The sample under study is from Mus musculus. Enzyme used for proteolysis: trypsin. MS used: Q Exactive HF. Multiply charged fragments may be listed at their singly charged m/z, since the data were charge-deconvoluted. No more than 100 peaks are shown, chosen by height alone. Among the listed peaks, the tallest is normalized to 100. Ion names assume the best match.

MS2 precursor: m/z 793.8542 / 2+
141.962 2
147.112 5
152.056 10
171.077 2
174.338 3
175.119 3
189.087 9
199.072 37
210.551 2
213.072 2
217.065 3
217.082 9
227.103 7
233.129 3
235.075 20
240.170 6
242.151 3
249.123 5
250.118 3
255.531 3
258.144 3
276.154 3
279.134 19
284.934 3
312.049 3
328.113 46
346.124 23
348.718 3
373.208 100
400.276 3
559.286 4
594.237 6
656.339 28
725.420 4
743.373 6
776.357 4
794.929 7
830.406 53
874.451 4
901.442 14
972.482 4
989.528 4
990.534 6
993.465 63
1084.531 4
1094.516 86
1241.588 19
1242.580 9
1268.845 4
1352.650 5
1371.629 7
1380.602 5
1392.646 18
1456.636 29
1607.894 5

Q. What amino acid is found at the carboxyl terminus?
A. K (lysine).

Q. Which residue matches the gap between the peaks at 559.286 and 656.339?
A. The step is 97.053; proline (P) has residue mass 97.053 and matches it.

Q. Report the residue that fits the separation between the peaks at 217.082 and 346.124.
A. The difference is 129.042, which corresponds to glutamate (E), residue mass 129.043.

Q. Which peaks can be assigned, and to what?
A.
y_1 +K	147.112
y_2 +E	276.154
y_3 +P	373.208
y_4 +W	559.286
y_5 +P	656.339
y_6 +S	743.373
y_7 +S	830.406
y_8 +Y	993.465
y_9 +T	1094.516
y_10 +F	1241.588
b_2 +DT	217.082
b_3 +E	346.124
b_5 +FT	594.237
y_2-18	258.144
b_2-18	199.072
b_3-18	328.113
a_2	189.087
PE internal	227.103
FT internal	249.123

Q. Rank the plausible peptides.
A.
1. DTEFTYSSPWPEK	99%

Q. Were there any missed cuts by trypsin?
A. Missed cleavages: none.

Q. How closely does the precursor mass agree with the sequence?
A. m/z (calc) = 793.8541; error = +0.1 ppm.

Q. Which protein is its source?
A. 5'-3' exoribonuclease 1 (Xrn1, P97789), residues 606 to 618.

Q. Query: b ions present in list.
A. b2, b3 and b5.